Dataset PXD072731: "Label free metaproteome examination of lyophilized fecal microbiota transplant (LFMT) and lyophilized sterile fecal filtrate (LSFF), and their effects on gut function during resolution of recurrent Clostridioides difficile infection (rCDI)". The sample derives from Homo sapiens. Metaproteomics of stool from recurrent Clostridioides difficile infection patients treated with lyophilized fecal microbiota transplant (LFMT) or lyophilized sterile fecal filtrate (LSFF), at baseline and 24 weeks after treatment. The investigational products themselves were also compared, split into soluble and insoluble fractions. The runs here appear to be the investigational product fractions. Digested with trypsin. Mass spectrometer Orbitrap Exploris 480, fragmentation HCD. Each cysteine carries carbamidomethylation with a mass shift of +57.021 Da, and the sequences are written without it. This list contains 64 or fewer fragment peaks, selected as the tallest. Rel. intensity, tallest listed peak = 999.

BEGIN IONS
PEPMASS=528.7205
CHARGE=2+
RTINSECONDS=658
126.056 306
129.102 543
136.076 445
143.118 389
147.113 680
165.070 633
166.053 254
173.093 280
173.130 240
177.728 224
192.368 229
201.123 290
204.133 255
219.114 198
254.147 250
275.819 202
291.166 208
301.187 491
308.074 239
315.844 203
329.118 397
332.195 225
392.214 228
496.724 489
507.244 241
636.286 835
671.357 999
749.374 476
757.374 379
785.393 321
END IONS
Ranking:
1. M(ox)CIEDTSGK | 99%
Modified residues: oxidation on M1
Chemical formula: C40H69N11O18S2
Matched intensity: 38%
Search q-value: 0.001
Protein's organism: Homo sapiens
Observed mass: 1055.426 Da
Peptide ends: one end was not made by the enzyme
Stretches of unproven order: M1-C2
Fragment assignments: 129.102 y1-H2O, 147.113 y1, 204.133 y2, 291.166 y3, 308.074 b2, 392.214 y4, 496.724 precursor-CH4SO^2, 507.244 y5, 636.286 y6, 749.374 y7